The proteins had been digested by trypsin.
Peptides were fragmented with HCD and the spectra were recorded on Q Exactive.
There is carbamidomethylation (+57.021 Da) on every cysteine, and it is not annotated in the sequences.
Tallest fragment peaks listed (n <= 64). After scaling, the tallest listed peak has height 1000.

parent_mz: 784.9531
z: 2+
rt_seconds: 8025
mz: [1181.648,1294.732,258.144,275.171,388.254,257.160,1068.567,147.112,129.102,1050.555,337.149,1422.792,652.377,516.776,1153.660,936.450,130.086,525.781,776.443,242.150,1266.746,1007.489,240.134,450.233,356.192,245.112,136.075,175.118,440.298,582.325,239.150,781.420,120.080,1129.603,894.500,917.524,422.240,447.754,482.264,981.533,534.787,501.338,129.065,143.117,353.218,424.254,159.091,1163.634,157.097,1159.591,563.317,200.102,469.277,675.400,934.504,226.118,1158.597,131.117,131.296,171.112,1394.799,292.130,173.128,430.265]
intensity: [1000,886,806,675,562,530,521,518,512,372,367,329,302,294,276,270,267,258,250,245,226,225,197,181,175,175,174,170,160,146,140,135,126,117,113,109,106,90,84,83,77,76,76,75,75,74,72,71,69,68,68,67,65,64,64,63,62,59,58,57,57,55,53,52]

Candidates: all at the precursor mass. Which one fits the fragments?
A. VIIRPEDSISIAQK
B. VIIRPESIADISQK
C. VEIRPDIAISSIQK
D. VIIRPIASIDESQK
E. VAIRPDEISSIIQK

Answer: E

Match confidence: very high, 99%
What each peak is: {"y1-18": 129.102, "y1-17": 130.086, "a2": 143.117, "y1": 147.112, "b2": 171.112, "internal IQ": 242.150, "y2-18": 257.160, "y2-17": 258.144, "y2": 275.171, "y3": 388.254, "b4": 440.298, "b8^2": 447.754, "b9-18^2": 482.264, "y4": 501.338, "y9^2": 516.776, "b10-18^2": 525.781, "b10^2": 534.787, "b11-18^2": 582.325, "b6": 652.377, "y6": 675.400, "parent-17^2": 776.443, "b7": 781.420, "b8": 894.500, "y8": 917.524, "b9": 981.533, "b10-18": 1050.555, "b10": 1068.567, "y10": 1129.603, "a11": 1153.660, "b11-18": 1163.634, "b11": 1181.648, "a12": 1266.746, "b12": 1294.732, "a13": 1394.799, "b13": 1422.792}